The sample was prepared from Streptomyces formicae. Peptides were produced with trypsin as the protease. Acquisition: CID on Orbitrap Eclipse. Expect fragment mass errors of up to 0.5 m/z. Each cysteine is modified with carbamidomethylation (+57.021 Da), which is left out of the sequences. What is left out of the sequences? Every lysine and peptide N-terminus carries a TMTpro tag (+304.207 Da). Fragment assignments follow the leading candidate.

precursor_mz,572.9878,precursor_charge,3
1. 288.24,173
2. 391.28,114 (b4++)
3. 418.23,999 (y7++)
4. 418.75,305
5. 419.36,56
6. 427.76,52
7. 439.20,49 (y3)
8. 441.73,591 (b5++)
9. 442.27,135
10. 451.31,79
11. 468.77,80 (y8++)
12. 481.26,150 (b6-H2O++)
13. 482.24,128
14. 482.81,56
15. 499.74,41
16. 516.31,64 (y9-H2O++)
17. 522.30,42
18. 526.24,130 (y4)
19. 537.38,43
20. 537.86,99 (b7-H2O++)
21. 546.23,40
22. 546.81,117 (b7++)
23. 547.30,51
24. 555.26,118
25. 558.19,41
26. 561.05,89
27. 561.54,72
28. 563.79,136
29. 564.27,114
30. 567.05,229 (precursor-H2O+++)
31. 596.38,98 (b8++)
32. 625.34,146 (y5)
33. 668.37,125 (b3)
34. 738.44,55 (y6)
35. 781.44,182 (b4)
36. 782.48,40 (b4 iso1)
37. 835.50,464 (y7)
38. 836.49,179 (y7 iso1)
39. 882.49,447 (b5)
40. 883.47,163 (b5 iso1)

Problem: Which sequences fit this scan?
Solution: YAELTPIVSTYR, secure